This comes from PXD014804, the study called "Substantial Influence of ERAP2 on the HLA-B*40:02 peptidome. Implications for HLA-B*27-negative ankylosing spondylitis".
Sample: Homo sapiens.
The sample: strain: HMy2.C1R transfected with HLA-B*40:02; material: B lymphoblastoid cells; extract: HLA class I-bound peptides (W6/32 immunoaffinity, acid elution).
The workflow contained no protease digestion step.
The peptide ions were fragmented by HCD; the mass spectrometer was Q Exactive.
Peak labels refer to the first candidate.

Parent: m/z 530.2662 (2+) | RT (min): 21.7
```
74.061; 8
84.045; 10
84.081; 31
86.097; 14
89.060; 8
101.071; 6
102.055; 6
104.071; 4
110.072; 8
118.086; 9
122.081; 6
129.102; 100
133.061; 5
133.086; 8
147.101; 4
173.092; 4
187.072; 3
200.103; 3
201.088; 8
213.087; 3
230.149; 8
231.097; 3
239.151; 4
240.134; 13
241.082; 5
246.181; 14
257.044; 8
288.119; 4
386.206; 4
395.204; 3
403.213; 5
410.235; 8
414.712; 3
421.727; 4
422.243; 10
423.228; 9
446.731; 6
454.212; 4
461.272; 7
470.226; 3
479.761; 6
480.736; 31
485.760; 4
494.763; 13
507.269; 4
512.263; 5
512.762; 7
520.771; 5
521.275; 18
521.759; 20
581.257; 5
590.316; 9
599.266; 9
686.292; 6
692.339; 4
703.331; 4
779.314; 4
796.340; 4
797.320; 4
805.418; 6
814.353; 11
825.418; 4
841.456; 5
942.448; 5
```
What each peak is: imm T 74.061, a1 84.045, imm K-NH3 84.081, imm Q 101.071, imm E 102.055, y1 118.086, a2 213.087, b2 241.082, y2 246.181, y7++ 410.235, y4 461.272, b4 470.226, p-NH3++ 521.759, b5-H2O 581.257, y5 590.316, b5 599.266, b6 686.292, b7-H2O 796.340, b7 814.353, b8 942.448
Sequence: [Gln->pyro-Glu]-QETKESQKV
Estimated probability: 90%
Chemical formula: C44H74N12O18
Theoretical neutral mass: 1058.5244 Da
Mass error: -6.2 ppm
Share of listed intensity explained: 32%
Backbone bonds with an ion: 6 of 8
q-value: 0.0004
Source protein: DNA replication licensing factor MCM3 (MCM3, P25205)
Location: 729-737
Species: Homo sapiens
Measured neutral mass: 1058.518 Da